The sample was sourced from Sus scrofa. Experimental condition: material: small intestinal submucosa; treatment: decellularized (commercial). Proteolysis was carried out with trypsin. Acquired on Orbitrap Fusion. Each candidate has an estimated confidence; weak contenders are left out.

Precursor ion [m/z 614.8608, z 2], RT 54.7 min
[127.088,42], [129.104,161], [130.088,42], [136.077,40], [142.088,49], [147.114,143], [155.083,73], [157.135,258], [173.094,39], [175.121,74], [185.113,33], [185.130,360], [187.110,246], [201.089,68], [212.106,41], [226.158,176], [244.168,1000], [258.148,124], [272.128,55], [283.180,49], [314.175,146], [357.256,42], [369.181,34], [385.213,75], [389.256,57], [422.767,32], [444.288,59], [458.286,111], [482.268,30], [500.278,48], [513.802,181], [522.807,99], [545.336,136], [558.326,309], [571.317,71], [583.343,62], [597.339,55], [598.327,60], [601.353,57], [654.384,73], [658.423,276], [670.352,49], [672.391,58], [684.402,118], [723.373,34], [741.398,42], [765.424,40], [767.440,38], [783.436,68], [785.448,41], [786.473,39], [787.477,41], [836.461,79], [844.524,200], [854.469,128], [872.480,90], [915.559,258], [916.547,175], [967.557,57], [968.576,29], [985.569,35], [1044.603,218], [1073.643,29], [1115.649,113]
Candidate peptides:
* IAEAK[+58.0055]LTSIPK - leaning, 75%
Measured neutral mass: 1227.707 Da
Fragment ions: y2 (244.168); b2 (185.130); y10^2+ (558.326); y6 (658.423); y8 (915.559); a2 (157.135); y9 (1044.603); y7 (844.524); y9-18^2+ (513.802); y2-18 (226.158); y1-18 (129.104); b3 (314.175); y1 (147.114); y5 (545.336); b8-18 (854.469); int(AK[+58.0055]) (258.148); b6 (684.402); y10 (1115.649); y8^2+ (458.286); y9^2+ (522.807); b8 (872.480); b4 (385.213); b5 (571.317); int(AE) (201.089); y4 (444.288); b9-18 (967.557); int(AEA) (272.128); int(EAK[+58.0055]L) (500.278); y3 (357.256); y1-17 (130.088); b7 (785.448); int(AE-28) (173.094); b7-18 (767.440); b9 (985.569); y7^2+ (422.767)